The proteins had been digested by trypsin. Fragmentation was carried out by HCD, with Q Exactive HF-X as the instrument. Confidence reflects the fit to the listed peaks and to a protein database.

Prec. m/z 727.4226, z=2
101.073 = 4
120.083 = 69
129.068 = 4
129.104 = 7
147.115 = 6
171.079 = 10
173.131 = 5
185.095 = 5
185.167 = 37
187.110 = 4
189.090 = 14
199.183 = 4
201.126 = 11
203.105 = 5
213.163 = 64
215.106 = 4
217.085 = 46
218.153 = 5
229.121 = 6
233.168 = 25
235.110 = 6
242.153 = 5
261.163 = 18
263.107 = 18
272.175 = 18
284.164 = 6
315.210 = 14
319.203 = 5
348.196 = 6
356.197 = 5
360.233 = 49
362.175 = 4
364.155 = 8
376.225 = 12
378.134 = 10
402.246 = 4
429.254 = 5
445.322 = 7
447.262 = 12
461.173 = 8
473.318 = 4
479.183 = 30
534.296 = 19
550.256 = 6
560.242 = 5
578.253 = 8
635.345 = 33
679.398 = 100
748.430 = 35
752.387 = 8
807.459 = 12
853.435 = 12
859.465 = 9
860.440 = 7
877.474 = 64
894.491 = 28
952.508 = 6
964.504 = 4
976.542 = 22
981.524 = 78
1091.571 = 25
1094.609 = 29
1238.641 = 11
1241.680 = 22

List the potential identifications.
VLFISSQPGGPVPR
Probability correct: 99%

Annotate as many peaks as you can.
101.073	Imm-Q
120.083	Imm-F
173.131	int. IS-CO
185.167	a2+
201.126	int. IS
213.163	b2+
233.168	int. LF-CO
261.163	int. LF
272.175	y2+
348.196	int. FIS
360.233	b3+
445.322	a4+
473.318	b4+
679.398	y7+
807.459	y8+
894.491	y9+
964.504	y10-NH3+
981.524	y10+
1094.609	y11+
1241.680	y12+
Apparently also in the isolation window: TDFDVELTSAGTAK, 2+, precursor 727.86. Ions: y1+ 147.115, b2+ 217.085, y2+ 218.153, y3+ 319.203, b3+ 364.155, y4+ 376.225, y5+ 447.262, b4+ 479.183, y6+ 534.296, b5+ 578.253, y7+ 635.345, y8+ 748.430, y9+ 877.474, y10+ 976.542, y11+ 1091.571, y12+ 1238.641